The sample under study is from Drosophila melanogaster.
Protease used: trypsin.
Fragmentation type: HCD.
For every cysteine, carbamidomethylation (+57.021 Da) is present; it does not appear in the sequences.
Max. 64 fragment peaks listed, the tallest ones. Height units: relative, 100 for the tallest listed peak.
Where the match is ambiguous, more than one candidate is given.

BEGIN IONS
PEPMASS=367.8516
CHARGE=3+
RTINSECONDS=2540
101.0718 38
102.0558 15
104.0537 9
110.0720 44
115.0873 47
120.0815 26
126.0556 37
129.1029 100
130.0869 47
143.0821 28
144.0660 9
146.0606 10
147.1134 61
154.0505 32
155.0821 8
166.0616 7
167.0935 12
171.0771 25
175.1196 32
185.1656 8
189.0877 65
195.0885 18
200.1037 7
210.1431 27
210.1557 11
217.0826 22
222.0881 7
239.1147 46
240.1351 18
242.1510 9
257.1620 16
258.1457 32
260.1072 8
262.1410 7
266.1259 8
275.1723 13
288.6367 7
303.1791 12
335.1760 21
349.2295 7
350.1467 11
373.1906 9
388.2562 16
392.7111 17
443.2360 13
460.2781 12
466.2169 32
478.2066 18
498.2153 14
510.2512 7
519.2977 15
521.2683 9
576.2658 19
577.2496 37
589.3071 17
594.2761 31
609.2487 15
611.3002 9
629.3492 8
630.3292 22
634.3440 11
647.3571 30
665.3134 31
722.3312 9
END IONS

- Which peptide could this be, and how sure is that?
  SETHQMLQK - 0.99

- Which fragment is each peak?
  y1-H2O = 129.1029, a2 = 189.0877, y1 = 147.1134, y1-NH3 = 130.0869, Imm-H = 110.0720, Imm-Q = 101.0718, y2-NH3 = 258.1457, y5 = 647.3571, y5-NH3 = 630.3292, b2 = 217.0826, y6++ = 392.7111, y3 = 388.2562, y2-H2O = 257.1620, y4 = 519.2977, Imm-E = 102.0558, int THQM = 498.2153, y2 = 275.1723, y7++ = 443.2360, Imm-M = 104.0537, int QML = 373.1906, int HQML = 510.2512

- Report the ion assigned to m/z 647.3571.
  It is y5 at m/z 647.3571: the last 5 residues (QMLQK), charge 1+.